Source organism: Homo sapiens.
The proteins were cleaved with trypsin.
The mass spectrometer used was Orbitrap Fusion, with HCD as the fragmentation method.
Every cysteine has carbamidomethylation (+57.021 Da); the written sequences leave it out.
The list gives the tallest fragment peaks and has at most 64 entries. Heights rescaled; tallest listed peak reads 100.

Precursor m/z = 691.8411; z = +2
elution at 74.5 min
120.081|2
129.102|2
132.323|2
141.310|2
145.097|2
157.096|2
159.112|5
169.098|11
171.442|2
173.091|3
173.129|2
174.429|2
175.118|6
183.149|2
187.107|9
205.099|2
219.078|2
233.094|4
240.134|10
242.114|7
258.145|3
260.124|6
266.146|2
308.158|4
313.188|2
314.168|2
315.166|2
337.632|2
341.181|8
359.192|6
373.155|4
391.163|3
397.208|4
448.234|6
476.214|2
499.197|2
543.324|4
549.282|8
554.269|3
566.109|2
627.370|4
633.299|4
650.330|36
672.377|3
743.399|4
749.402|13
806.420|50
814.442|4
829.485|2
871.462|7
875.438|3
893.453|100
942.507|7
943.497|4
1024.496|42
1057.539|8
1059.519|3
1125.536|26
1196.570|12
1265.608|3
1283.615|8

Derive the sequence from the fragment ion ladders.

Given a precursor m/z of 691.8411 and a charge of 2+, the neutral mass equals 1381.668 Da.

y series, C-terminal end first, starting from the mass of water plus a proton (19.018):
y1 175.118: +156.100 = R
y3 448.234: +273.116 = possibly C(+57.02) + L/I, or S + W (order not shown)
y4 549.282: +101.048 = T
y5 650.330: +101.048 = T
y6 749.402: +99.072 = V
y7 806.420: +57.018 = G
y8 893.453: +87.033 = S
y9 1024.496: +131.043 = M
y10 1125.536: +101.040 = T
y11 1196.570: +71.034 = A
y12 1283.615: +87.045 = S
Subtract the last y ion from the whole peptide (MH+): 99.06 = V

The b ions, taken from the N-terminus, build up from a proton (1.007):
b2 187.107: +186.100 = possibly S + V (order not shown)
b3 258.145: +71.038 = A
b4 359.192: +101.047 = T

Combined: VSATMSGVTT<273.116>R. These steps give only the mass of each gap.

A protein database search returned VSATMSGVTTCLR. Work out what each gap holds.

C(+57.02)L accounts for the 273.116 gap (calc. 273.115).
The whole peptide comes to 1381.669 Da, against 1381.668 measured.

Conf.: very strong
Identified fragments:
- 175.12: y(1)
- 448.23: y(3)
- 549.28: y(4)
- 650.33: y(5)
- 749.40: y(6)
- 806.42: y(7)
- 893.45: y(8)
- 1024.50: y(9)
- 1125.54: y(10)
- 1196.57: y(11)
- 1283.62: y(12)
- 187.11: b(2)
- 258.15: b(3)
- 359.19: b(4)
- 633.30: y(5)-NH3
- 875.44: y(8)-H2O
- 554.27: y(10)-H2O(2+)
- 1265.61: y(12)-H2O
- 169.10: b(2)-H2O
- 240.13: b(3)-H2O
- 341.18: b(4)-H2O
- 159.11: a(2)
- 129.10: internal GV-CO
- 145.10: internal AT-CO
- 157.10: internal GV
- 173.09: internal AT
- 205.10: internal TM-CO
- 219.08: internal MS
- 233.09: internal TM
- 242.11: internal SAT-H2O
- 260.12: internal SAT
- 391.16: internal SATM
- 476.21: internal TTCL